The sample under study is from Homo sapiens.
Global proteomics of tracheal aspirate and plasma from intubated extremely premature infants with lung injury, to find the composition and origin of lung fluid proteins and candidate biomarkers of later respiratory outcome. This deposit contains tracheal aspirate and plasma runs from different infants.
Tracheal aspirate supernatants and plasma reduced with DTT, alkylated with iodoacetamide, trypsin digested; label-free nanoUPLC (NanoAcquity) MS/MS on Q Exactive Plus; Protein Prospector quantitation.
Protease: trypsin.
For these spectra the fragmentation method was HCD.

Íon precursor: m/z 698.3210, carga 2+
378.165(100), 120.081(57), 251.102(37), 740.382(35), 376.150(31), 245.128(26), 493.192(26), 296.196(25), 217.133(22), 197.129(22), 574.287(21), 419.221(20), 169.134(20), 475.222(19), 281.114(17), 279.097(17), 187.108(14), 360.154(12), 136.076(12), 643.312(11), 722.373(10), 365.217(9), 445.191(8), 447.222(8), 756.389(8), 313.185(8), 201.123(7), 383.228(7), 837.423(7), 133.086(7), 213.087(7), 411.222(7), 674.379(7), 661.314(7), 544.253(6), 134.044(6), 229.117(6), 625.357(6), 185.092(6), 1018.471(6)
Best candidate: DYPVVSIEDPFD (confident)
Modified residues: none
Chemical formula: C64H90N12O23
Precursor error: +2.3 ppm
Matched intensity: 82%
Precursor neutral mass: 1394.627 Da
Annotation:
378.165(100) y_3, 120.081(57) immonium F, 251.102(37) a_2, 740.382(35) unknown, 376.150(31) b_3, 245.128(26) int PF, 493.192(26) y_4, 296.196(25) int PVV, 217.133(22) int PF-CO, 197.129(22) int PV, 574.287(21) b_5, 419.221(20) unknown, 169.134(20) int PV-CO, 475.222(19) b_4, 281.114(17) y_2, 279.097(17) b_2, 187.108(14) int VS, 360.154(12) y_3-H2O, 136.076(12) immonium Y, 643.312(11) b_6-H2O, 722.373(10) unknown, 365.217(9) unknown, 445.191(8) int SIED, 447.222(8) a_4, 756.389(8) b_7-H2O, 313.185(8) unknown, 201.123(7) int SI, 383.228(7) int PVVS, 837.423(7) unknown, 133.086(7) unknown, 213.087(7) int DP, 411.222(7) unknown, 674.379(7) unknown, 661.314(7) b_6, 544.253(6) unknown, 134.044(6) y_1, 229.117(6) unknown, 625.357(6) int PVVSIE, 185.092(6) int DP-CO, 1018.471(6) b_9